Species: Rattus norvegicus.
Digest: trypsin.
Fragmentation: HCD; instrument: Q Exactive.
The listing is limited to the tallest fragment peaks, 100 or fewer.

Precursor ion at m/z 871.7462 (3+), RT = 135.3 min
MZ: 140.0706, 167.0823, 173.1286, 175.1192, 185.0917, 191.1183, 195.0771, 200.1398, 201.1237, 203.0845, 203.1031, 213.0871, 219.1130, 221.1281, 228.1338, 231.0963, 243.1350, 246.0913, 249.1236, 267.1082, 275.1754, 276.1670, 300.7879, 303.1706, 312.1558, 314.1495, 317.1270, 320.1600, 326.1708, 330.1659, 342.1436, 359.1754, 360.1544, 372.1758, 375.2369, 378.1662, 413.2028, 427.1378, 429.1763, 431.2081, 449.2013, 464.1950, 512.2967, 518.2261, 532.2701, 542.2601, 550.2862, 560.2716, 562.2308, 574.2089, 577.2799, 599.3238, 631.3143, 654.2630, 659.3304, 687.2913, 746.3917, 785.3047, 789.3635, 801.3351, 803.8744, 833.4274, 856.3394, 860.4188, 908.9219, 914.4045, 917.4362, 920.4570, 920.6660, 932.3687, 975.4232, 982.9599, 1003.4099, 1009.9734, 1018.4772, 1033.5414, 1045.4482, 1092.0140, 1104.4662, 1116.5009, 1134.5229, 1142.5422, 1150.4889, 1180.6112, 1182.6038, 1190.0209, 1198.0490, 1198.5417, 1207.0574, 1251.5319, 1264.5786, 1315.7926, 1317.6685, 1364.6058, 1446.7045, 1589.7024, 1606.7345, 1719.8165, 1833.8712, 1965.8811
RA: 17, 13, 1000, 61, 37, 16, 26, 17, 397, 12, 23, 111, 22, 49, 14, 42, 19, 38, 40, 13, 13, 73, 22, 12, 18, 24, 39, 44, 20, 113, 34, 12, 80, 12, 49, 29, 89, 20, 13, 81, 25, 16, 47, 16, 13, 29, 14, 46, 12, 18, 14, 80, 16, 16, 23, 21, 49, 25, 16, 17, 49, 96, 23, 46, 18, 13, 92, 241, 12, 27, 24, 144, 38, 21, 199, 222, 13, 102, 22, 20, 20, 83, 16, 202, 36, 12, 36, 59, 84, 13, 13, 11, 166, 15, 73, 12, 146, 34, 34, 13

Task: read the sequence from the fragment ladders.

The precursor sits at m/z 871.7462 with charge 3+, so the neutral mass is 2612.217 Da.

y ladder from the C-terminus, baseline water + proton = 19.018:
y1 175.1192: +156.1014 = R
y2 276.1670: +101.0478 = T
y3 375.2369: +99.0699 = V
y4 512.2967: +137.0598 = H
y5 599.3238: +87.0271 = S
y6 746.3917: +147.0679 = F
y7 833.4274: +87.0357 = S
y8 920.4570: +87.0296 = S
y9 1033.5414: +113.0844 = L/I
y10 1180.6112: +147.0698 = F
y11 1317.6685: +137.0573 = H
y12 1446.7045: +129.0360 = E
y13 1606.7345: +160.0300 = C(+57.02)
y14 1719.8165: +113.0820 = L/I
y15 1833.8712: +114.0547 = N
Last y ion to whole peptide (MH+): 779.35 = an unresolved gap

b-ion ladder, read starting at the N-terminus, from a single proton (1.007):
b2 201.1237: +200.1164 = possibly L/I + S, or T + V (order not shown)
b3 330.1659: +129.0422 = E
b4 431.2081: +101.0422 = T

Joining the ladders at b 431.2081 and y 1833.8712: 349.15 = possibly W + Y (order not shown)

So far the sequence reads [200.1164 Da]ET[349.15 Da]NLC(cam)EHFLSSFSHVTR, with masses in place of the unread parts. L = Leu or Ile.

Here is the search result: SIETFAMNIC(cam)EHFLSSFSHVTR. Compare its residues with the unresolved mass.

Gap 200.1164 -> SI (200.116)
Gap 349.15 -> FAM (349.146)
Calculated mass 2612.215 Da; observed 2612.217 Da.

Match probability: 99%
Ion assignments: 173.1286: a2, 175.1192: y1, 191.1183: internal-FA-CO, 200.1398: internal-NI-CO, 201.1237: b2, 203.0845: internal-AM, 203.1031: internal-ET-CO, 213.0871: internal-ET-H2O, 219.1130: internal-FA, 221.1281: internal-TF-CO, 228.1338: internal-NI, 231.0963: internal-ET, 243.1350: internal-IE, 246.0913: internal-MN, 249.1236: internal-TF, 267.1082: internal-EH, 276.1670: y2, 312.1558: b3-H2O, 317.1270: internal-AMN, 320.1600: internal-TFA, 330.1659: b3, 359.1754: internal-MNI, 360.1544: internal-ETF-H2O, 375.2369: y3, 378.1662: internal-ETF, 413.2028: b4-H2O, 427.1378: internal-C(cam)EH, 431.2081: b4, 449.2013: internal-ETFA, 464.1950: internal-FAMN, 512.2967: y4, 560.2716: b5-H2O, 574.2089: internal-C(cam)EHF, 599.3238: y5, 631.3143: b6-H2O, 659.3304: y11++, 746.3917: y6, 803.8744: y13++, 833.4274: y7, 860.4188: y14++, 908.9219: y15-NH3++, 917.4362: y15++, 920.4570: y8, 982.9599: y16++, 1009.9734: y17-NH3++, 1018.4772: y17++, 1033.5414: y9, 1092.0140: y18++, 1142.5422: y19++, 1150.4889: b10-NH3, 1180.6112: y10, 1198.0490: y20-H2O++, 1198.5417: y20-NH3++, 1207.0574: y20++, 1317.6685: y11, 1446.7045: y12, 1589.7024: y13-NH3, 1606.7345: y13, 1719.8165: y14, 1833.8712: y15